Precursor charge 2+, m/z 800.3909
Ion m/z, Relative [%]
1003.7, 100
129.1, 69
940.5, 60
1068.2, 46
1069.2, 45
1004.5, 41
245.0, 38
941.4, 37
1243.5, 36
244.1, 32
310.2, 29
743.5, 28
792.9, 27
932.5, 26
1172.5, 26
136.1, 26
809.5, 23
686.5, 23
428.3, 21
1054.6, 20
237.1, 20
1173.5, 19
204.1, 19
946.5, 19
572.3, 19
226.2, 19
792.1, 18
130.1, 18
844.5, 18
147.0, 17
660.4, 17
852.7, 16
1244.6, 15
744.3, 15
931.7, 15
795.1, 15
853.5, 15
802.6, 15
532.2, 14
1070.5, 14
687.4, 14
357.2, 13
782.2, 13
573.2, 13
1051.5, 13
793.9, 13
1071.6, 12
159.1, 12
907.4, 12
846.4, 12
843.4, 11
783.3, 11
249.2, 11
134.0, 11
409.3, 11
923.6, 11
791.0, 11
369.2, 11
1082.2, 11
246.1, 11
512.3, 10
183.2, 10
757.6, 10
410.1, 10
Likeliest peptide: LDKACEPGVDYVYK
Match confidence: very strong, 99%
Theoretical neutral mass: 1598.7650 Da
Explained intensity: 32%
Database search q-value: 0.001
Order not shown by the fragments: L1-D2, C5-E6, G8-D10
Peak assignments:
  129.1 y1-H2O
  940.5 y8
  941.4 y8 iso1
  1243.5 y11
  310.2 y2
  1172.5 y10
  136.1 imm Y
  686.5 y12^2+
  428.3 b4
  572.3 y4
  147.0 y1
  660.4 b6
  1244.6 y11 iso1
  357.2 b3
  1051.5 y9-H2O
  843.4 y7
  409.3 y3

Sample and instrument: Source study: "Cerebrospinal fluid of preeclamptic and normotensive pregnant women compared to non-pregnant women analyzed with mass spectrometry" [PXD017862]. The specimen is from Homo sapiens. Experimental condition: material: cerebrospinal fluid; clinical group: non-pregnant. The proteins were cleaved with trypsin. Precursors were fragmented using HCD; instrument: Orbitrap Fusion Lumos. The fragment scans are low resolution (about ±0.5 m/z).